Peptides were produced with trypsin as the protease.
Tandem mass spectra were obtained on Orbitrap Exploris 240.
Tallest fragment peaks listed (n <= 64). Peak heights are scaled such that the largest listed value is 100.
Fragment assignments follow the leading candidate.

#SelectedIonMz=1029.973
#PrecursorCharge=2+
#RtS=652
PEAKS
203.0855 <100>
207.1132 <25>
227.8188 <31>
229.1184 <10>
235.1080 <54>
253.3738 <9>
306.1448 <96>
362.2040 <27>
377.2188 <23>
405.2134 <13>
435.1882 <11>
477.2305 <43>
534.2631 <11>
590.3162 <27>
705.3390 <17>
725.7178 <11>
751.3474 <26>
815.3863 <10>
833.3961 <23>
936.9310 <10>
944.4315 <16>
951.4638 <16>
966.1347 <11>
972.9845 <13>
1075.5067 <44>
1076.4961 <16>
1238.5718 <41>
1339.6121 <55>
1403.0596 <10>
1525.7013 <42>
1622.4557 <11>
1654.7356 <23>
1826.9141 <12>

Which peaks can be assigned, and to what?
207.11 a2, 229.12 int(VE), 235.11 b2, 306.14 b3, 362.20 y4, 377.22 a4, 405.21 b4, 477.23 y5, 590.32 y6, 705.34 y7, 815.39 y8-H2O, 833.40 y8, 944.43 y9-NH3, 1075.51 y10, 1238.57 y11, 1339.61 y12, 1525.70 y13, 1654.74 y14

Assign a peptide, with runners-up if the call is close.
YAAVEWTYNQQDIN(deam)GSAK
Assignment confidence: confident, 99%

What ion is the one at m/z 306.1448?
m/z 306.1448 represents b3, namely the first 3 residues (YAA), charge 1+.

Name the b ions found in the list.
b2, b3 and b4.

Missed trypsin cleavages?
No missed sites.